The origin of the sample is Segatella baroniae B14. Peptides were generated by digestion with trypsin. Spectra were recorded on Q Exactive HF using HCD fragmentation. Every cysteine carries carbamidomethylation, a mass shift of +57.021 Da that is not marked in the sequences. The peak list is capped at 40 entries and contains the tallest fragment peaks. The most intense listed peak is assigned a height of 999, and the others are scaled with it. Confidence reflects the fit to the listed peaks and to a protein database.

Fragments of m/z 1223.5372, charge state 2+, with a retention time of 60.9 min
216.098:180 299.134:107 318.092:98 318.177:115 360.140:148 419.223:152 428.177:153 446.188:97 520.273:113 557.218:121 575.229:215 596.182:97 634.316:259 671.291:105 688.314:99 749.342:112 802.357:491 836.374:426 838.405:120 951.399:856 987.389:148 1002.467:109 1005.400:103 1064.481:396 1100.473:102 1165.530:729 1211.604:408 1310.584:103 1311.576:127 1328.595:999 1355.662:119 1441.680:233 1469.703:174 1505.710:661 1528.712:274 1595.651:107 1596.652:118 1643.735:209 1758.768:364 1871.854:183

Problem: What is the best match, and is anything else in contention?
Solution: NTTEELDDSIYTIDSDNTTGNK (almost certain)

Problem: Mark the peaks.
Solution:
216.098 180 b2
299.134 107 b3-H2O
318.092 98 internal DDS
318.177 115 y3
360.140 148 internal TEE
419.223 152 y4
428.177 153 b4-H2O
446.188 97 b4
520.273 113 y5
557.218 121 b5-H2O
575.229 215 b5
596.182 97 ?
634.316 259 y6
671.291 105 b6-NH3
688.314 99 b6
749.342 112 y7
802.357 491 ?
836.374 426 y8
838.405 120 ?
951.399 856 y9
987.389 148 b9-H2O
1002.467 109 ?
1005.400 103 b9
1064.481 396 y10
1100.473 102 b10-H2O
1165.530 729 y11
1211.604 408 ?
1310.584 103 y12-H2O
1311.576 127 y12-NH3
1328.595 999 y12
1355.662 119 ?
1441.680 233 y13
1469.703 174 ?
1505.710 661 ?
1528.712 274 y14
1595.651 107 ?
1596.652 118 ?
1643.735 209 y15
1758.768 364 y16
1871.854 183 y17